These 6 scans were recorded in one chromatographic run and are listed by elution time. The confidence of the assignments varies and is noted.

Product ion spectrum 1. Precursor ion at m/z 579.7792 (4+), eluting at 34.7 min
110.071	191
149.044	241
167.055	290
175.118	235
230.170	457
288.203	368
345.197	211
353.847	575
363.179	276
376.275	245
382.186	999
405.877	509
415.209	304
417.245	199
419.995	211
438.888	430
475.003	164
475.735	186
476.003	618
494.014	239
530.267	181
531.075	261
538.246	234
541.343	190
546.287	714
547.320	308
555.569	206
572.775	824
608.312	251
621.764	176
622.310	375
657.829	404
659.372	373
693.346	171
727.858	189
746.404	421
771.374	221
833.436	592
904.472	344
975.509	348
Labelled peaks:
| m/z | ion |
|---|---|
| 175.118 | y1 |
| 288.203 | y2 |
| 417.245 | y3 |
| 546.287 | y4 |
| 659.372 | y5 |
| 746.404 | y6 |
| 833.436 | y7 |
| 904.472 | y8 |
| 975.509 | y9 |
| 345.197 | b1 |
| 621.764 | b8++ |
| 475.735 | b6-H3PO4++ |
| 572.775 | b8-H3PO4++ |
| 622.310 | b9-H3PO4++ |
| 657.829 | b10-H3PO4++ |
| 693.346 | b11-H3PO4++ |
| 110.071 | imm H |
| 230.170 | cleaved tag |
Peptide: [TMT6plex]-N[Deamidated]HS[Phospho]RDQHGVAASSLEELR, 90%
Monoisotopic mass: 2315.0858 Da; Species: Mus musculus

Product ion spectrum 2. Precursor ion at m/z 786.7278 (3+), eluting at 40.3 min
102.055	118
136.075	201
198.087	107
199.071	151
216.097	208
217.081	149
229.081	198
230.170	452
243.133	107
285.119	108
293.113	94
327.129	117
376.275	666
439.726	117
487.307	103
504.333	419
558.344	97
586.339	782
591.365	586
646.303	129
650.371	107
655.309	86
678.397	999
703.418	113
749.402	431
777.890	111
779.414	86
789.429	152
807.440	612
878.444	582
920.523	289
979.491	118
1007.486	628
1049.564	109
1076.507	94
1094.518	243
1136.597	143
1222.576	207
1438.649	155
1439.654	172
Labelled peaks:
| m/z | ion |
|---|---|
| 376.275 | y1 |
| 504.333 | y2 |
| 591.365 | y3 |
| 678.397 | y4 |
| 807.440 | y5 |
| 920.523 | y6 |
| 1049.564 | y7 |
| 1136.597 | y8 |
| 586.339 | b2 |
| 749.402 | b3 |
| 878.444 | b4 |
| 439.726 | b4++ |
| 1007.486 | b5 |
| 1094.518 | b6 |
| 1222.576 | b7 |
| 655.309 | b8++ |
| 1438.649 | b9 |
| 487.307 | y2-NH3 |
| 789.429 | y5-H2O |
| 1076.507 | b6-H2O |
| 646.303 | b8-H2O++ |
| 558.344 | a2 |
| 979.491 | a5 |
| 198.087 | int SQ-H2O |
| 199.071 | int ES-H2O |
| 216.097 | int SQ |
| 217.081 | int ES |
| 243.133 | int EL |
| 293.113 | int YE |
| 102.055 | imm E |
| 136.075 | imm Y |
| 230.170 | cleaved tag |
| 1439.654 | b9 isotope |
Peptide: [TMT6plex]-QK[Succinyl]YEESQSELESSQK[TMT6plex], 90%
Monoisotopic mass: 2357.1640 Da

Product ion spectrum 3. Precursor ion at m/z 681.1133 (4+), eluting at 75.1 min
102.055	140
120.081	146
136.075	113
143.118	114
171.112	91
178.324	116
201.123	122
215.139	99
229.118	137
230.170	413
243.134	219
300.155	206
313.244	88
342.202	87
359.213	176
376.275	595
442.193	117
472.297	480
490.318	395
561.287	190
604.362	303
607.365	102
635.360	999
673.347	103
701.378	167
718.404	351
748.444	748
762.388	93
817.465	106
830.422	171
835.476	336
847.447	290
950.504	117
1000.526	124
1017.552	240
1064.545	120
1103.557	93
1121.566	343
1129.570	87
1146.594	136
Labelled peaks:
| m/z | ion |
|---|---|
| 376.275 | y1 |
| 490.318 | y2 |
| 604.362 | y3 |
| 718.404 | y4 |
| 847.447 | y5 |
| 1017.552 | y7 |
| 1146.594 | y8 |
| 359.213 | b1 |
| 472.297 | b2 |
| 635.360 | b3 |
| 748.444 | b4 |
| 835.476 | b5 |
| 950.504 | b6 |
| 1064.545 | b7 |
| 1121.566 | b8 |
| 701.378 | y4-NH3 |
| 830.422 | y5-NH3 |
| 1000.526 | y7-NH3 |
| 1129.570 | y8-NH3 |
| 817.465 | b5-H2O |
| 1103.557 | b8-H2O |
| 607.365 | a3 |
| 143.118 | int GI-CO |
| 171.112 | int GI |
| 201.123 | int LS |
| 215.139 | int IE-CO |
| 229.118 | int EV |
| 243.134 | int IE |
| 300.155 | int GIE |
| 342.202 | int IEV |
| 102.055 | imm E |
| 136.075 | imm Y |
| 230.170 | cleaved tag |
Peptide: [TMT6plex]-ELYLSN[Deamidated]NGIEVIEGLENNNK[TMT6plex], 60%; alternatively [TMT6plex]-ELYLSNN[Deamidated]GIEVIEGLENNNK[TMT6plex], 40%
The fragments leave the site open.
Species: Mus musculus

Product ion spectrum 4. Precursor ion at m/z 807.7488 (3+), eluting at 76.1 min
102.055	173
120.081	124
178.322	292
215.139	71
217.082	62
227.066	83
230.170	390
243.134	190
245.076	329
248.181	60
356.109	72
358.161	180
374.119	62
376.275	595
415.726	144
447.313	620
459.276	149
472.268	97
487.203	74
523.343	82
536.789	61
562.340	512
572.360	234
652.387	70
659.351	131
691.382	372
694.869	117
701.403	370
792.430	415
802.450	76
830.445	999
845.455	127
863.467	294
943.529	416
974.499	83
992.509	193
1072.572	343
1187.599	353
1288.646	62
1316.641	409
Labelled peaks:
| m/z | ion |
|---|---|
| 376.275 | y1 |
| 447.313 | y2 |
| 562.340 | y3 |
| 691.382 | y4 |
| 792.430 | y5 |
| 863.467 | y6 |
| 992.509 | y7 |
| 459.276 | b2 |
| 572.360 | b3 |
| 701.403 | b4 |
| 830.445 | b5 |
| 943.529 | b6 |
| 1072.572 | b7 |
| 1187.599 | b8 |
| 1316.641 | b9 |
| 845.455 | y6-H2O |
| 974.499 | y7-H2O |
| 802.450 | a5 |
| 1288.646 | a9 |
| 215.139 | int LE-CO |
| 217.082 | int ED-CO |
| 227.066 | int ED-H2O |
| 243.134 | int LE |
| 245.076 | int ED |
| 356.109 | int EDE-H2O |
| 358.161 | int LED |
| 374.119 | int EDE |
| 487.203 | int ELED |
| 102.055 | imm E |
| 230.170 | cleaved tag |
Peptide: [TMT6plex]-TQLEELEDELQ[Deamidated]ATEDAK[TMT6plex], 80%; alternatively [TMT6plex]-TQLEELEDELQATEDAK[TMT6plex] via the M+1 peak, 20%
A deamidated peptide is hard to tell from a heavier isotope of the unmodified one.

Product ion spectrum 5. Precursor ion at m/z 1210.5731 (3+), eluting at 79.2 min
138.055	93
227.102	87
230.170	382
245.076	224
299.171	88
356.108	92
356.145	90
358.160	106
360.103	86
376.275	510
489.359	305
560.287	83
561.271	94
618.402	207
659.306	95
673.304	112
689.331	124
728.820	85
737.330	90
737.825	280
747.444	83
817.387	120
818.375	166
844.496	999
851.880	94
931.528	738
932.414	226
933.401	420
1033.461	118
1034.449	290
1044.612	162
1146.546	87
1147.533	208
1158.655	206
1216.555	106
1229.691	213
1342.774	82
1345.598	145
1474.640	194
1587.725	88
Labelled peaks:
| m/z | ion |
|---|---|
| 376.275 | y1 |
| 489.359 | y2 |
| 618.402 | y3 |
| 747.444 | y4 |
| 844.496 | y5 |
| 931.528 | y6 |
| 1044.612 | y7 |
| 1158.655 | y8 |
| 1229.691 | y9 |
| 1342.774 | y10 |
| 561.271 | b3 |
| 689.331 | b4 |
| 818.375 | b5 |
| 933.401 | b6 |
| 1034.449 | b7 |
| 1147.533 | b8 |
| 1216.555 | b9-H3PO4 |
| 1345.598 | b10-H3PO4 |
| 1474.640 | b11-H3PO4 |
| 1587.725 | b12-H3PO4 |
| 227.102 | int PE |
| 245.076 | int ED |
| 299.171 | int LAN |
| 356.145 | int PEE |
| 358.160 | int ELD |
| 360.103 | int DED |
| 230.170 | cleaved tag |
Peptide: [TMT6plex]-N[Deamidated]SEQEDTLS[Phospho]EELDEDELLANLSPEELK[TMT6plex] via the M+1 peak, 65%; alternatively [TMT6plex]-NSEQ[Deamidated]EDTLS[Phospho]EELDEDELLANLSPEELK[TMT6plex] via the M+1 peak, 25%
Species: Mus musculus

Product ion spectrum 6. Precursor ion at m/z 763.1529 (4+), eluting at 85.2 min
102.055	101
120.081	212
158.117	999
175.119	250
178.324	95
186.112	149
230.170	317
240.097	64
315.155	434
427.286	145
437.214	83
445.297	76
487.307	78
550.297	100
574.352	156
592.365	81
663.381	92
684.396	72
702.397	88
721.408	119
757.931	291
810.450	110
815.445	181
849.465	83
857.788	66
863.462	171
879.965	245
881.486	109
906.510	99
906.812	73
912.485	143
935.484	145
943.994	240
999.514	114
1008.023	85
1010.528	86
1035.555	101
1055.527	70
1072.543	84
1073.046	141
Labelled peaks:
| m/z | ion |
|---|---|
| 175.119 | y1 |
| 437.214 | y3 |
| 550.297 | y4 |
| 663.381 | y5 |
| 810.450 | y6 |
| 881.486 | y7 |
| 1010.528 | y8 |
| 684.396 | y9++ |
| 757.931 | y10++ |
| 815.445 | y11++ |
| 879.965 | y12++ |
| 943.994 | y13++ |
| 1008.023 | y14++ |
| 1072.543 | y15++ |
| 906.510 | b5 |
| 1035.555 | b6 |
| 935.484 | y13-NH3++ |
| 999.514 | y14-NH3++ |
| 487.307 | int K[TMT6plex]E |
| 102.055 | imm E |
| 120.081 | imm F |
| 230.170 | cleaved tag |
| 1073.046 | y15++ isotope |
Peptide: [TMT6plex]-IEFSK[Lactyl]EQQEDFK[TMT6plex]EAFLLFDR, 75%

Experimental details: The sample was taken from Mus musculus. The sample: strain: C57BL/6J; material: quadriceps muscle; extract: TiO2 phosphopeptide enrichment (acetyl-lysine flow-through); sex: female; mixed groups: young, aged, aged + Corylin, pooled reference. Digestion was done with trypsin. Note that the instrument was Orbitrap Fusion Lumos.